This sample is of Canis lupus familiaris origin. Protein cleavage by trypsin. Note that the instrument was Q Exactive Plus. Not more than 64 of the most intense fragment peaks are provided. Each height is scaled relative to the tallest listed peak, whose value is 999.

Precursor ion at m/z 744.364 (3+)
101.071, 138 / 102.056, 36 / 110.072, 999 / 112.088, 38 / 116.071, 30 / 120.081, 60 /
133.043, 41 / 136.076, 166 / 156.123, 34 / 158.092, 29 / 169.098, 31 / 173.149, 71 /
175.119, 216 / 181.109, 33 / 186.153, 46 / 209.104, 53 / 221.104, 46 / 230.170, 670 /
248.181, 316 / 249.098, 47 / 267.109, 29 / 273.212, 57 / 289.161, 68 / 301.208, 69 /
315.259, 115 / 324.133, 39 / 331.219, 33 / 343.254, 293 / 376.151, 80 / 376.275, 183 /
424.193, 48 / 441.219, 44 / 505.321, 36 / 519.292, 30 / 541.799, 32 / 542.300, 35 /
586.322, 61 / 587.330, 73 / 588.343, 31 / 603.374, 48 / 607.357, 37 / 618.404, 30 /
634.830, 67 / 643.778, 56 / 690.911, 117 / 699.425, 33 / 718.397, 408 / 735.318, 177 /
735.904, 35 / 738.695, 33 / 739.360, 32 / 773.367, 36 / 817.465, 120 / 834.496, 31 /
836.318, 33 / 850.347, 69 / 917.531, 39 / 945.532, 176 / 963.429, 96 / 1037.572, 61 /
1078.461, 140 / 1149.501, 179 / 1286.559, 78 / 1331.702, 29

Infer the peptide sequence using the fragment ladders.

A neutral mass of 2230.070 Da follows from the precursor at m/z 744.364 with charge 3+.

Beginning at water plus a proton (19.018), read the y ions from the C-terminus:
y1 175.119: +156.101 = R
y3 441.219: +266.100 = a gap (could be E + H, in either order)
y5 735.318: +294.099 = a gap (could be F + M(+15.99), or M + Y, in either order)
y6 850.347: +115.029 = D
y7 963.429: +113.082 = L/I
y8 1078.461: +115.032 = D
y9 1149.501: +71.040 = A
y10 1286.559: +137.058 = H
Beyond the last y ion, up to the whole peptide (MH+): 944.52 = a stretch of undetermined residues

The b ions, taken from the N-terminus, build up from a proton (1.007):
b1 343.254: +342.247 = L/I with the terminal +229.16
b3 603.374: +260.120 = a gap (could be L/I + M(+15.99), or P + Y, in either order)
b4 718.397: +115.023 = D
b5 817.465: +99.068 = V
b6 945.532: +128.067 = Q

Reading, N- to C-terminus: (tmt)-L{260.120}DVQHADLD{294.099}{266.100}R (unresolved stretches are given as masses). Any L could be I.

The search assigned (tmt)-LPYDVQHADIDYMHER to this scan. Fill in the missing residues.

260.120 Da is PY, whose residues add up to 260.116.
294.099 Da is YM, whose residues add up to 294.104.
266.100 Da is HE, whose residues add up to 266.102.
The peptide's calculated mass is 2230.068 Da.

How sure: 0.99
Peak assignments: 110.072 -> imm. H, 230.170 -> cleaved tag, 718.397 -> b4, 343.254 -> b1, 175.119 -> y1, 1149.501 -> y9, 735.318 -> y5, 945.532 -> b6, 136.076 -> imm. Y, 1078.461 -> y8, 101.071 -> imm. Q, 817.465 -> b5, 315.259 -> a1, 963.429 -> y7, 376.151 -> int(PYD), 1286.559 -> y10, 850.347 -> y6, 634.830 -> b9++, 643.778 -> y10++, 209.104 -> int(HA), 424.193 -> y3-NH3, 603.374 -> b3, 249.098 -> int(HE-H2O), 441.219 -> y3, 917.531 -> a6, 324.133 -> int(HAD), 112.088 -> imm. R-NH3, 102.056 -> imm. E, 542.300 -> b7++ M+1, 738.695 -> parent-NH3+++, 181.109 -> int(HA-CO), 541.799 -> b7++, 158.092 -> y1-NH3, 267.109 -> int(HE)